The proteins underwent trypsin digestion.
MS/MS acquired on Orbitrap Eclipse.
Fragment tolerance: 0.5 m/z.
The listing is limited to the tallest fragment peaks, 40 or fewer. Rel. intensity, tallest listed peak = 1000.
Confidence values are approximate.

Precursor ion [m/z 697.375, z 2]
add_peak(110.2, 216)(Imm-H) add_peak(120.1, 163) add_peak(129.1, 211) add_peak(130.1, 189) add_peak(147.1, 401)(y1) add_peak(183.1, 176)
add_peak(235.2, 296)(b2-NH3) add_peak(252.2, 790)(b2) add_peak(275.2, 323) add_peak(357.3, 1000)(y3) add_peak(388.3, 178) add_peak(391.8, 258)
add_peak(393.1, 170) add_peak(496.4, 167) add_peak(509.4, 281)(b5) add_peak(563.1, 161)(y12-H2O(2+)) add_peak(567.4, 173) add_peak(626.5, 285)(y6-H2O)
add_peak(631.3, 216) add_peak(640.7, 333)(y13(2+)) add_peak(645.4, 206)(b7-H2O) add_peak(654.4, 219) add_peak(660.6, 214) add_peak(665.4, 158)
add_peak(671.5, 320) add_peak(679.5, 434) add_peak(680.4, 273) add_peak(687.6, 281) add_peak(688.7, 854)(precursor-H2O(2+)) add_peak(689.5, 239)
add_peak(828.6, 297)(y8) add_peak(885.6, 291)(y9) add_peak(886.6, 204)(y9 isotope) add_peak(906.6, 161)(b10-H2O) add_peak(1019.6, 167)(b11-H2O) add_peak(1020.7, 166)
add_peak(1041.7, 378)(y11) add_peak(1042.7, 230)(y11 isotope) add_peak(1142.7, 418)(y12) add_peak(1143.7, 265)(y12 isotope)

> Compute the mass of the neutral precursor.
Neutral mass: 1392.735 Da; formula: (m/z − 1.00728) × 2.

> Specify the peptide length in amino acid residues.
Number of residues: 14.

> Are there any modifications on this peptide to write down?
No, there is none to report.

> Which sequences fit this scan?
NHTGVGPSSSIPLK
Confidence: secure
Other contenders: none

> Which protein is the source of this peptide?
Casein kinase I (TGME49_289320, A0A125YW65), residues 9 to 22.

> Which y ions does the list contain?
y1, y3, y8, y9, y11, y12 and y13.

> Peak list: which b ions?
b2 and b5.

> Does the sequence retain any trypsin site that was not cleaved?
No site was missed.